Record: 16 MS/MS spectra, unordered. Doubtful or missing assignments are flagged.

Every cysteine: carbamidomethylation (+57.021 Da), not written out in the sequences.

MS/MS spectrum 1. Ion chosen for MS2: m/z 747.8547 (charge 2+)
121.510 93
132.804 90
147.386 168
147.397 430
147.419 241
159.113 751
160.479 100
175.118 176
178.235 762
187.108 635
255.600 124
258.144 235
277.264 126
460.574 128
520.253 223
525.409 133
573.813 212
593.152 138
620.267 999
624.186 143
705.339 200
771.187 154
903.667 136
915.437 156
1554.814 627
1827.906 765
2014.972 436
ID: no peptide assigned

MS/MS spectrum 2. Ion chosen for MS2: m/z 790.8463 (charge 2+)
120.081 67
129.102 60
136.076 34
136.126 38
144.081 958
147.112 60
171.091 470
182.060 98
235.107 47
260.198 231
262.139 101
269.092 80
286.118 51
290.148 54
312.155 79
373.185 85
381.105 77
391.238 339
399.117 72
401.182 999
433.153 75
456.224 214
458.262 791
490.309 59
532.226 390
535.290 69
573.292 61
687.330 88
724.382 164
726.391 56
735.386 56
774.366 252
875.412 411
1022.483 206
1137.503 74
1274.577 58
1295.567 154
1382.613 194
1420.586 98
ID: none found

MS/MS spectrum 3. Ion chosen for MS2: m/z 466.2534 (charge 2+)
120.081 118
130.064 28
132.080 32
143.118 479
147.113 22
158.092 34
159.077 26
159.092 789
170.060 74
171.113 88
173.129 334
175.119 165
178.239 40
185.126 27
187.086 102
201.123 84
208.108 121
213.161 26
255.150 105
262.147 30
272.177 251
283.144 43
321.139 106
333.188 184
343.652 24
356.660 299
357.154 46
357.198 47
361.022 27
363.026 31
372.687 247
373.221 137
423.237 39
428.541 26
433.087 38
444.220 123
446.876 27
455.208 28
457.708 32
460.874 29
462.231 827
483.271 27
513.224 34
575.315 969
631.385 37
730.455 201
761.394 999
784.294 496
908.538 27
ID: GIWLEASR
Estimated confidence: 98%
Next best: nothing close
Annotated peaks: y6 = 761.394; y5 = 575.315; y4 = 462.231; immonium W = 159.092; a2 = 143.118; y6-NH3^2 = 372.687; y3 = 333.188; y1 = 175.119; y4-H2O = 444.220; b2 = 171.113; y1-NH3 = 158.092; int(AS) = 159.077

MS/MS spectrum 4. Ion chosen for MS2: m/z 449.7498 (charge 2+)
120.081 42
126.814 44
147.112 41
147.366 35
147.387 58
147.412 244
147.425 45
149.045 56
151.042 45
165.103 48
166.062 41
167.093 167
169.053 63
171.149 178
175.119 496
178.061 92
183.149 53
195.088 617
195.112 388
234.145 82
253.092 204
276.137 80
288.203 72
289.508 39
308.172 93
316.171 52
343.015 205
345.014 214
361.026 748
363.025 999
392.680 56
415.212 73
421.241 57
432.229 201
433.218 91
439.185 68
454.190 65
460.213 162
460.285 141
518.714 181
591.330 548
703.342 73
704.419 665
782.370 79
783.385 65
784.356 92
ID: GHLMAITR
Estimated confidence: 85%
Next best: nothing close
Annotated peaks: y6 = 704.419; b2 = 195.088; y5 = 591.330; y1 = 175.119; a2 = 167.093; y4 = 460.285; b3 = 308.172; y7^2 = 421.241; int(LMA) = 316.171

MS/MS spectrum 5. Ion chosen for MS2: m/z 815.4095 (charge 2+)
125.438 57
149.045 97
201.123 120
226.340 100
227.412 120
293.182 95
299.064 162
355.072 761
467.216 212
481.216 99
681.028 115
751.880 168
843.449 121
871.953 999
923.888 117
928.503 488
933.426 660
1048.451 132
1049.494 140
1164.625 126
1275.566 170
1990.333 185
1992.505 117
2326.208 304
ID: not identified

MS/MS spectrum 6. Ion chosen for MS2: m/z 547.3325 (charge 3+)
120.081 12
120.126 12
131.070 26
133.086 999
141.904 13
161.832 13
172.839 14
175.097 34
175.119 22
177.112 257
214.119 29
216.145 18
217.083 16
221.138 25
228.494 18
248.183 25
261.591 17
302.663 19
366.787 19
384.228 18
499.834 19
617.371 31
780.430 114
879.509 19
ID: unknown

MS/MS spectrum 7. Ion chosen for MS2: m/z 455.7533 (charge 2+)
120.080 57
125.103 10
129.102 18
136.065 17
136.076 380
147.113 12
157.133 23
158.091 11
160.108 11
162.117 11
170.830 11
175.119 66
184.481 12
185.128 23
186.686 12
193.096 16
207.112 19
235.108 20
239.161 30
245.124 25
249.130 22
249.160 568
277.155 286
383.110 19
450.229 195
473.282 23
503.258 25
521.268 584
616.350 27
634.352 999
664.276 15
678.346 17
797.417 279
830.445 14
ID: LYLASTSR
Estimated confidence: 90%
Next best: nothing close
Annotated peaks: y6 = 634.352; y5 = 521.268; a2 = 249.160; immonium Y = 136.076; b2 = 277.155; y7 = 797.417; y4 = 450.229; y1 = 175.119; y5-H2O = 503.258; y2-NH3 = 245.124; int(LA) = 185.128; int(LA-CO) = 157.133; y1-NH3 = 158.091

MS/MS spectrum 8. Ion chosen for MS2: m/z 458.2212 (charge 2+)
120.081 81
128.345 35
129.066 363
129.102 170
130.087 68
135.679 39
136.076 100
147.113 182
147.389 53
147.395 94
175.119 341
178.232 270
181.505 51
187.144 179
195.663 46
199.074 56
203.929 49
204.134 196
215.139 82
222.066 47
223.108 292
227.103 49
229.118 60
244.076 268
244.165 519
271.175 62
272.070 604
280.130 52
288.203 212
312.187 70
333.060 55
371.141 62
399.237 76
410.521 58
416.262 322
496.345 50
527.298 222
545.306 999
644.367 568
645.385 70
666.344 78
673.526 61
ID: [-17.0265]-QCVEQIR
Estimated confidence: 85%
Next best: nothing close
Annotated peaks: y4 = 545.306; b2 = 272.070; y5 = 644.367; y1 = 175.119; y3 = 416.262; a2 = 244.076; y4-H2O = 527.298; y2 = 288.203; y3-NH3 = 399.237; y2-NH3 = 271.175; b3 = 371.141; int(VE) = 229.118

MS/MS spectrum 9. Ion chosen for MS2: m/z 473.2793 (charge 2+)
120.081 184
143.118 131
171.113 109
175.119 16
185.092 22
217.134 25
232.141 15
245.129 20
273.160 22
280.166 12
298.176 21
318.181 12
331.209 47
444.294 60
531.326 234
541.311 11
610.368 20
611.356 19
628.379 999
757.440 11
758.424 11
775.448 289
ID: not identified

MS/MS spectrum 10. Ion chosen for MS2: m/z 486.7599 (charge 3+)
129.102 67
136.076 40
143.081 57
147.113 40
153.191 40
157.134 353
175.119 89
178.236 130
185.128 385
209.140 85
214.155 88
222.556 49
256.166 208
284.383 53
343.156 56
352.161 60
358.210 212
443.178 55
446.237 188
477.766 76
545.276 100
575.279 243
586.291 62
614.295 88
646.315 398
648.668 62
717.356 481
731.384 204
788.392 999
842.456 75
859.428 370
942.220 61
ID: unknown

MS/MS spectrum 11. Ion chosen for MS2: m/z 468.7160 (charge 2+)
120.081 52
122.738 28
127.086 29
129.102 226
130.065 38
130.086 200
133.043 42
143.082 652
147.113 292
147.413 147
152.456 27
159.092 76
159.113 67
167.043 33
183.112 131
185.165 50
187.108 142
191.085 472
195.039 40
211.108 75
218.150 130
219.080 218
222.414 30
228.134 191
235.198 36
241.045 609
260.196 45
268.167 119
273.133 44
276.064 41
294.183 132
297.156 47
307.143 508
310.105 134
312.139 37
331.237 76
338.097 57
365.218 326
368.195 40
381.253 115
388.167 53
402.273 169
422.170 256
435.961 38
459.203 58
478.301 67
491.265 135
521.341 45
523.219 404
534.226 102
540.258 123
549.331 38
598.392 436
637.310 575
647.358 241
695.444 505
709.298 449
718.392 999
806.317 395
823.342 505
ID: INWTDCK
Estimated confidence: 98%
Next best: nothing close
Annotated peaks: y2 = 307.143; y6 = 823.342; y5 = 709.298; y4 = 523.219; y6-NH3 = 806.317; y1 = 147.113; y3 = 422.170; y1-H2O = 129.102; y1-NH3 = 130.086; b2 = 228.134; immonium W = 159.092; b2-NH3 = 211.108; immonium C(cam) = 133.043

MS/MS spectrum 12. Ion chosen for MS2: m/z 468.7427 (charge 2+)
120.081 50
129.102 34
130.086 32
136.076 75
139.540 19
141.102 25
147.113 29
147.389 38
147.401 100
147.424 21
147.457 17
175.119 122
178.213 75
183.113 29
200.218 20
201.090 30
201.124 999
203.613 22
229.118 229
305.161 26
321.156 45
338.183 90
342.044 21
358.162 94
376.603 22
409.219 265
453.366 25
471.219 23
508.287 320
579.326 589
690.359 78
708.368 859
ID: DLEAVAYR
Estimated confidence: 95%
Next best: nothing close
Annotated peaks: a2 = 201.124; y6 = 708.368; y5 = 579.326; y4 = 508.287; y3 = 409.219; b2 = 229.118; y1 = 175.119; b3 = 358.162; y2 = 338.183; y6-H2O = 690.359; immonium Y = 136.076; y2-NH3 = 321.156

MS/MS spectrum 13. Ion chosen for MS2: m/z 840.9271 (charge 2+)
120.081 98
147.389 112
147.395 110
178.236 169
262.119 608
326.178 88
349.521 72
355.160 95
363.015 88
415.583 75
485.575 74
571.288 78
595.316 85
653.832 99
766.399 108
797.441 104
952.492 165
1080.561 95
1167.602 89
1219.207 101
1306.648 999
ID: unassigned

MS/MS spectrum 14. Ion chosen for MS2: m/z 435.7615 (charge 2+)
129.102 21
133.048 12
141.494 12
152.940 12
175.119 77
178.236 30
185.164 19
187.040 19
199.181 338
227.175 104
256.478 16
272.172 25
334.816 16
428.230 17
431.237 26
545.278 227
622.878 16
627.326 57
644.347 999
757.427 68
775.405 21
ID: LIVNQQR
Estimated confidence: 90%
Next best: nothing close
Annotated peaks: y5 = 644.347; a2 = 199.181; y4 = 545.278; b2 = 227.175; y1 = 175.119; y6 = 757.427; y3 = 431.237

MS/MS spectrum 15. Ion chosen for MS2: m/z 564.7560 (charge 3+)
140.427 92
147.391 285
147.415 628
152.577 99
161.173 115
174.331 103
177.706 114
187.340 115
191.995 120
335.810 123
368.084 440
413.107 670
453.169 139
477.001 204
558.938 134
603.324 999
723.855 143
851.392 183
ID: unidentified

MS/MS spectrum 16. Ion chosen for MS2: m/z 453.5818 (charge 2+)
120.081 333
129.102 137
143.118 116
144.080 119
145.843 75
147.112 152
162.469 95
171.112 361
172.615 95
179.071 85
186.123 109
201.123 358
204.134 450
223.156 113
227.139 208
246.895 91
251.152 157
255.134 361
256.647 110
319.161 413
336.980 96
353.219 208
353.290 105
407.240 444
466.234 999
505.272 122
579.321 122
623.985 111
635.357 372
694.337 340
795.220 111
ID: no reliable match

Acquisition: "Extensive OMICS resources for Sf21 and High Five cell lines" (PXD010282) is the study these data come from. The study's record names Spodoptera frugiperda and Trichoplusia ni. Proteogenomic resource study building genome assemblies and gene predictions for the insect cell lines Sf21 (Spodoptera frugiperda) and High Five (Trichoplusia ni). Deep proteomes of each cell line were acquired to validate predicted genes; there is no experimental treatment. Proteins were digested with trypsin. Peaks come from MaxQuant's processed lists, in which most multiply charged fragments are given as 1+.